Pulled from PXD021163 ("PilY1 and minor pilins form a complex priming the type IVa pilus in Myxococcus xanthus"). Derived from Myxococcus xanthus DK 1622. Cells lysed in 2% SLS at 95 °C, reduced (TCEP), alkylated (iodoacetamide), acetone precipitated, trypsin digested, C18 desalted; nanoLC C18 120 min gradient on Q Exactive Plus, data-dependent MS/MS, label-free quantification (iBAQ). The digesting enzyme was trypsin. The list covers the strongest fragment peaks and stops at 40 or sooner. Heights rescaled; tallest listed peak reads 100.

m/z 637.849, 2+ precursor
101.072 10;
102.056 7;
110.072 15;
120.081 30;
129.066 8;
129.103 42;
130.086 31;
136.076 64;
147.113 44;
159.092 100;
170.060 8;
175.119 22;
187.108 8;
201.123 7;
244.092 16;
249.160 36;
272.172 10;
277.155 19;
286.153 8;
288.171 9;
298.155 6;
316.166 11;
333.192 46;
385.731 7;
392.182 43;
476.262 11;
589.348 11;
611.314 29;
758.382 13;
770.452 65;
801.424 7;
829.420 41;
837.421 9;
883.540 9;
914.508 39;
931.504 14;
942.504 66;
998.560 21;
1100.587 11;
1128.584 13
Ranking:
1. REPLDFALWK (confidence 99%)
Calculated mass: 1273.6819 Da
Matched intensity: 56%
Bonds covered: 6 of 9
Source protein: Cysteine--tRNA ligase (cysS, Q1D924)
Position in protein: 194-203
Observed mass: 1273.683 Da
Peak labels: imm(W) = 159.092, b8 = 942.504, y2 = 333.192, y1 = 147.113, y1-H2O = 129.103, b7 = 829.420, a8 = 914.508, y1-NH3 = 130.086, imm(F) = 120.081, b5 = 611.314, b9 = 1128.584, b6 = 758.382, y9-H2O = 1100.587, y2-NH3 = 316.166, b2 = 286.153, a7 = 801.424, imm(E) = 102.056